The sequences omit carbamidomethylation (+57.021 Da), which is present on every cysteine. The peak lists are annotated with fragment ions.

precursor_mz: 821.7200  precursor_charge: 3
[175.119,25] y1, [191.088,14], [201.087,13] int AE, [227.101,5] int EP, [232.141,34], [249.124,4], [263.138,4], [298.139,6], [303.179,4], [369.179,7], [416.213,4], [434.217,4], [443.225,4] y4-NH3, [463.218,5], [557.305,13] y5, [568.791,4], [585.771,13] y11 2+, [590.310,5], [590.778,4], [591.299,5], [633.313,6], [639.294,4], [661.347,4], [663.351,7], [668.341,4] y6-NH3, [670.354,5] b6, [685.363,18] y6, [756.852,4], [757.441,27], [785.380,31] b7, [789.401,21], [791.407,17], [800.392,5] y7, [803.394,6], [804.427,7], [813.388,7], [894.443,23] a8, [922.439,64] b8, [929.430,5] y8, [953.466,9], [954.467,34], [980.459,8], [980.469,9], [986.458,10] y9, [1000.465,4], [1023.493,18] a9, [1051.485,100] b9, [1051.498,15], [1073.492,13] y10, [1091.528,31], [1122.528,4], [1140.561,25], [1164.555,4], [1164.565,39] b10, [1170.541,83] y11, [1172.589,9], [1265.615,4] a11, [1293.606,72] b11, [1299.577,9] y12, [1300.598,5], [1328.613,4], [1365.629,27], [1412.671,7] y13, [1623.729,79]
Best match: ALRAEEDHELEPSGEDQPAVDR - very high, 99%
PTMs: none
Monoisotopic mass: 2462.1310 Da
Error: +2.9 ppm
Backbone bonds with an ion: 13 of 21
Species: Streptomyces rimosus
Neutral mass: 2462.138 Da
Stretches of unproven order: A1-E6, P18-D21

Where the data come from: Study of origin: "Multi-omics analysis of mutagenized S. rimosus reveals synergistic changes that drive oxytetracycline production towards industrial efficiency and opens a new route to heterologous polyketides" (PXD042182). Source organism: Streptomyces rimosus subsp. rimosus. Digested with trypsin. MS instrument: Q Exactive HF. The software merged each recognised isotope cluster into one peak at charge 1.